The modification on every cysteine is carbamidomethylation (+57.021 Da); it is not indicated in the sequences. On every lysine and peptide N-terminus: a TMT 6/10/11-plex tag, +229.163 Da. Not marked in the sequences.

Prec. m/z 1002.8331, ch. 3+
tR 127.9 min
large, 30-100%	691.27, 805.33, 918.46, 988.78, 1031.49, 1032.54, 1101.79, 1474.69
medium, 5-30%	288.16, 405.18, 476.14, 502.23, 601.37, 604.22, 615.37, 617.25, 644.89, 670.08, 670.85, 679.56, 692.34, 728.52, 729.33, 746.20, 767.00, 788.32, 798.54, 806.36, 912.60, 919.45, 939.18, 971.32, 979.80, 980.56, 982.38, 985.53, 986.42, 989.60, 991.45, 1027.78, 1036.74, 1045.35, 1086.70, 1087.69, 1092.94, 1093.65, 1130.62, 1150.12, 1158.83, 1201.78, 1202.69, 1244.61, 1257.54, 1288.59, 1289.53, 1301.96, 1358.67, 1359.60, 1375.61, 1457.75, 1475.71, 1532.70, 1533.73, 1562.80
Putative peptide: LIDNLNSSDSSVSSNNVLLNSQADDR
Conf.: 0.99
Modified residues: only the fixed ones
Intensity explained: 71%
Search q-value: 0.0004
Protein match: Centrosome-associated protein ALMS1 (ALMS1, Q8TCU4)
Location: 2205-2230
Protein's organism: Homo sapiens
Neutral mass: 3005.477 Da
Ion assignments: y3 (405.18); y4 (476.14); b9^2 (601.37); y5 (604.22); b10^2 (644.89); y6 (691.27); y6+i (692.34); y14^2 (767.00); y7-NH3 (788.32); b5 (798.54); y7 (805.33); y7+i (806.36); b6 (912.60); y8 (918.46); y8+i (919.45); b16^2 (939.18); b17^2 (988.78); y9 (1031.49); y9+i (1032.54); b18^2 (1045.35); b8 (1086.70); b8+i (1087.69); b19^2 (1101.79); y10 (1130.62); b20^2 (1158.83); y11 (1244.61); b10 (1288.59); b10+i (1289.53); b23^2 (1301.96); y12 (1358.67); y12+i (1359.60); b11 (1375.61); b12-NH3 (1457.75); b12 (1474.69); b12+i (1475.71); y14 (1532.70); y14+i (1533.73)

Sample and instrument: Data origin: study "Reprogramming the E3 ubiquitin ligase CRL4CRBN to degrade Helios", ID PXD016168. Organism: Homo sapiens. Conditions of this sample: run type: fraction series; strain: Jurkat; material: cells; health: T-cell acute lymphoblastic leukemia cell line; time: 4 hours; tmt channels: vehicle (DMSO) x3, ALV1 1 µM, ALV2 1 µM; fraction: 2. Protease used: trypsin. Peptides were fragmented with CID and the spectra were recorded on Orbitrap Fusion Lumos. Fragments were measured at unit resolution, so match them within 0.5 m/z.